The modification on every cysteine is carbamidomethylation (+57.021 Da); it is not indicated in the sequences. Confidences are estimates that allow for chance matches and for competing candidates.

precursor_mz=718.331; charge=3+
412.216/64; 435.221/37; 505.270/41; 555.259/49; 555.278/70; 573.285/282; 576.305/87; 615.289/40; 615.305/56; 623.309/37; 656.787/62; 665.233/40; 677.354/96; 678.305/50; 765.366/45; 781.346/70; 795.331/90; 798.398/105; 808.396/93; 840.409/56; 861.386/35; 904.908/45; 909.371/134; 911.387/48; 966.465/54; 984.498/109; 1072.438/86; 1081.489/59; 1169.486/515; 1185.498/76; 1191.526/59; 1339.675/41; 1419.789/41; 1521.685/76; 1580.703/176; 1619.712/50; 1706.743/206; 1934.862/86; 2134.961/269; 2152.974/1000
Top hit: KSDWNPQKPYNCEASNSK [90%]
Modifications: only the fixed ones
Chemical formula: C91H137N27O32S
Calculated mass: 2151.9644 Da
Cleavages seen: 5 of 17
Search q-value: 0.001
Source protein: Immunoglobulin heavy constant zeta (A0A8C1LUK1)
Protein positions: 64-81
Order not shown by the fragments: K1-K8, C12-A14, S15-K18
Annotation:
435.221,y4
795.331,y7
909.371,y8
1072.438,y9
1169.486,y10
984.498,b8
1619.712,y14-17
2152.974,precursor

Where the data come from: Digested with trypsin. Measured on timsTOF Pro.